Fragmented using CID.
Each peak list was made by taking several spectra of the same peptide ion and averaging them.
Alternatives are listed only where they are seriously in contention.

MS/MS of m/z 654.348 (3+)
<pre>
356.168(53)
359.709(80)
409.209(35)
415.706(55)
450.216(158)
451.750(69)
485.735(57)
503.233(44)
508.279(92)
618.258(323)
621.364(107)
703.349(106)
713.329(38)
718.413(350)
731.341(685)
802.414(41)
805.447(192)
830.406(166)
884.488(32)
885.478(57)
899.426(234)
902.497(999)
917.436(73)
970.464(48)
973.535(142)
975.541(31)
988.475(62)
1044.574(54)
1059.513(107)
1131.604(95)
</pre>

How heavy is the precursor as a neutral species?
Neutral mass = 3 × (m/z − 1.00728) = 1960.022 Da.

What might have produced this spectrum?
HAFFDLVSAAPSPLVAYR [99%]

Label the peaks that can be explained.
356.168 = b3, 359.709 = y6^2+, 409.209 = y3, 415.706 = b7^2+, 450.216 = b8-H2O^2+, 451.750 = y8^2+, 485.735 = b9-H2O^2+, 503.233 = b4, 508.279 = y4, 618.258 = b5, 621.364 = y5, 703.349 = a6, 713.329 = b6-H2O, 718.413 = y6, 731.341 = b6, 802.414 = a7, 805.447 = y7, 830.406 = b7, 884.488 = y8-H2O, 885.478 = y8-NH3, 899.426 = b8-H2O, 902.497 = y8, 917.436 = b8, 970.464 = b9-H2O, 973.535 = y9, 988.475 = b9, 1044.574 = y10, 1059.513 = b10, 1131.604 = y11

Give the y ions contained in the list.
y3, y4, y5, y6, y7, y8, y9, y10 and y11.